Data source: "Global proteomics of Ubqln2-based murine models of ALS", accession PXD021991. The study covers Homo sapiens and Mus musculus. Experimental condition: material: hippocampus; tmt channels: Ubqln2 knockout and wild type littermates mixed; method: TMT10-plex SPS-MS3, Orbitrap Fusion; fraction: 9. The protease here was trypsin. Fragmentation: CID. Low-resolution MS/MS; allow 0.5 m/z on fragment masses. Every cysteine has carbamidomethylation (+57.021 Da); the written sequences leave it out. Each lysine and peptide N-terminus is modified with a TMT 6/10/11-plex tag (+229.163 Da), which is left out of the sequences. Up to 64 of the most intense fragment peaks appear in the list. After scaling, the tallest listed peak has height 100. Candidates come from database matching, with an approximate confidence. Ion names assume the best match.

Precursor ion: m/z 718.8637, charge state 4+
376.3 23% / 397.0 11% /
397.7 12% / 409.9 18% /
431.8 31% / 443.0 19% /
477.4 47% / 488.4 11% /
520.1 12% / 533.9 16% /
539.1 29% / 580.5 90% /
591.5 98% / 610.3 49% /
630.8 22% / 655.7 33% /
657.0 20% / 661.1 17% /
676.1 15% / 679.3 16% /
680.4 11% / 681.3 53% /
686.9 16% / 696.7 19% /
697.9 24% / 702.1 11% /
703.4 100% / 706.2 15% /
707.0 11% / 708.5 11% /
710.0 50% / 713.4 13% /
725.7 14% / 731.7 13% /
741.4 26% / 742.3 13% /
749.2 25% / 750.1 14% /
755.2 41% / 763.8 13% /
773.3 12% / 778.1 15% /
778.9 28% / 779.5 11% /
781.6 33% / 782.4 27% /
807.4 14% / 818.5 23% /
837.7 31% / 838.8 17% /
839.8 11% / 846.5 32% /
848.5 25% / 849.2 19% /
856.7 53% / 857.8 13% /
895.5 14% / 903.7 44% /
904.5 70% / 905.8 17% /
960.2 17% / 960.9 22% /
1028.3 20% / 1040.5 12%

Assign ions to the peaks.
ion	m/z
y1	376.3
y2	539.1
y3	610.3
y4	681.3
y5	818.5
y5(2+)	409.9
y10(2+)	696.7
y13(2+)	846.5
y14(2+)	903.7
y16(2+)	1040.5
b4	679.3
b6(2+)	477.4
b7(2+)	533.9
b8(2+)	591.5
b9(2+)	655.7
b11(2+)	741.4
b16(2+)	1028.3
b18(3+)	755.2
b3 or y8(2+)	580.5

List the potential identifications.
  NVHVNCLDENGMTPLMHAAYK (99%)

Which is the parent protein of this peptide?
Ankyrin repeat and MYND domain-containing protein 2 (Ankmy2, Q3TPE9, Mus musculus), residues 36 to 56.

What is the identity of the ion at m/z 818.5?
m/z 818.5 is assigned as y5, that is, the last 5 residues (HAAYK), charge 1+.

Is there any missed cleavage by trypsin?
Zero missed sites.